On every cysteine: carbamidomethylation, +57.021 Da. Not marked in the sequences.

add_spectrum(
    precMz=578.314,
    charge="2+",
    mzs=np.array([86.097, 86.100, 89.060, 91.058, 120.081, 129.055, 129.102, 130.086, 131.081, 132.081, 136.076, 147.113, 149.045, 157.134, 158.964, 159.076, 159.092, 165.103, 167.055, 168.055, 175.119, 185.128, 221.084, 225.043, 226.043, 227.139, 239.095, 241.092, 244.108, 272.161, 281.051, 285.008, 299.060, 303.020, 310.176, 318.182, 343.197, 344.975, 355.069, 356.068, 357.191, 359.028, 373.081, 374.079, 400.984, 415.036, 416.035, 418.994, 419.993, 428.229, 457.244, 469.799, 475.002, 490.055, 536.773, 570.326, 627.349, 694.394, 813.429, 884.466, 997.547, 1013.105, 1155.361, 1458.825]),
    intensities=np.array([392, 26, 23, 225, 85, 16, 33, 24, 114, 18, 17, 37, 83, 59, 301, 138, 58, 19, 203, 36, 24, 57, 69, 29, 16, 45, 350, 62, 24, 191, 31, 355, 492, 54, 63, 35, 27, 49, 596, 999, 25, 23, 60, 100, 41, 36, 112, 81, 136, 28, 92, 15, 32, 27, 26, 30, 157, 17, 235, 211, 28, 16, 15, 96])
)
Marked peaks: 147.113 y1, 310.176 y2, 457.244 y3, 570.326 y4, 627.349 y5, 813.429 y6, 884.466 y7, 997.547 y8, 159.076 b2, 272.161 b3, 343.197 b4, 129.102 y1-H2O, 130.086 y1-NH3, 131.081 a2, 318.182 internal GLF, 357.191 internal WGL, 428.229 internal LAWG, 86.097 immonium L/I, 120.081 immonium F, 136.076 immonium Y, 159.092 immonium W
First choice: SALAWGLFYK
P(correct): 0.99
Molecular formula: C58H82N12O13
Explained intensity: 28%
Bonds covered: 8 of 9
Protein: Putative heme/copper-type cytochrome/quinol oxidase, subunit (NCAV_1587, A0A2K5ASY2)
Organism: Candidatus Nitrosocaldus
Precursor neutral mass: 1154.613 Da

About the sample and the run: The sample was sourced from Candidatus Nitrosocaldus cavascurensis. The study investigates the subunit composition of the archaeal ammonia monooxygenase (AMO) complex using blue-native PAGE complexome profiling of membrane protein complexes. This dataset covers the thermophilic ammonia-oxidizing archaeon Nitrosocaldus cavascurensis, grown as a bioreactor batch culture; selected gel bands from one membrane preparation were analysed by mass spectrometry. Sample conditions: material: cell membrane fraction; medium: freshwater medium with 1 mM ammonium chloride and 1 mM pyruvate; setting: bioreactor batch culture at 68 °C, pH 7.0; extract: n-dodecyl-beta-D-maltoside solubilized membrane proteins, blue-native PAGE gel bands. The proteins had been digested by trypsin. Note that the instrument was Q Exactive HF. The software merged each recognised isotope cluster into one peak at charge 1.